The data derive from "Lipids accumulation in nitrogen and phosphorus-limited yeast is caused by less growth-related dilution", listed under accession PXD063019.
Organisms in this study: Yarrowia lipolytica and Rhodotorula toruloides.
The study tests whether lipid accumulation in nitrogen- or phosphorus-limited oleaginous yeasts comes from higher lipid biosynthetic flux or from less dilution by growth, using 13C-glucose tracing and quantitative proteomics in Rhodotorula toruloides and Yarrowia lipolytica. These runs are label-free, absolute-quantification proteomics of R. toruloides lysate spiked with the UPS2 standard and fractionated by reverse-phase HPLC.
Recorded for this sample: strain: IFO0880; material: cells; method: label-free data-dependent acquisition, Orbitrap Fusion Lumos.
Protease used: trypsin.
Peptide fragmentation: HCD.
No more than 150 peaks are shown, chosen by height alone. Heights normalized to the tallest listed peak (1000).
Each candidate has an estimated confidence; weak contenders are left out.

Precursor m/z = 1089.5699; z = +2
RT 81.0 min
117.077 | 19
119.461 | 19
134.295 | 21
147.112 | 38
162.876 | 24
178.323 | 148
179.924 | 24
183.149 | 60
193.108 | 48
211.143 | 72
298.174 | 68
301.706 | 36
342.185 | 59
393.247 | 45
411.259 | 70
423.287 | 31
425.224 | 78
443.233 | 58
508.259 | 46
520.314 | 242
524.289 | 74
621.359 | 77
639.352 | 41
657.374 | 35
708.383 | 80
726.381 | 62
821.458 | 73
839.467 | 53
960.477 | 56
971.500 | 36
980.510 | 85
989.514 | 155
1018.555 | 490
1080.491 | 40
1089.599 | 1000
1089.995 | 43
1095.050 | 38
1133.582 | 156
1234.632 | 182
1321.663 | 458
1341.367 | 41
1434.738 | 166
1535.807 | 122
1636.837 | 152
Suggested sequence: SLPLMTTLSTDPAQTTPYIK
ID confidence: 50%
Could also be: SIPLMTTLSTDPAQTTPYIK - 50%
The I/L forms fit the peaks equally well.
Marked peaks for the leading candidate:
147.112 → y1
520.314 → y4
621.359 → y5
1018.555 → y9
1133.582 → y10
1234.632 → y11
1321.663 → y12
1434.738 → y13
1535.807 → y14
1636.837 → y15
989.514 → y18(2+)
298.174 → b3
411.259 → b4
980.510 → y18-18(2+)
393.247 → b4-18
524.289 → b5-18
726.381 → b7-18
839.467 → b8-18
183.149 → LP-28 internal
211.143 → LP internal
342.185 → PLM internal
443.233 → PLMT internal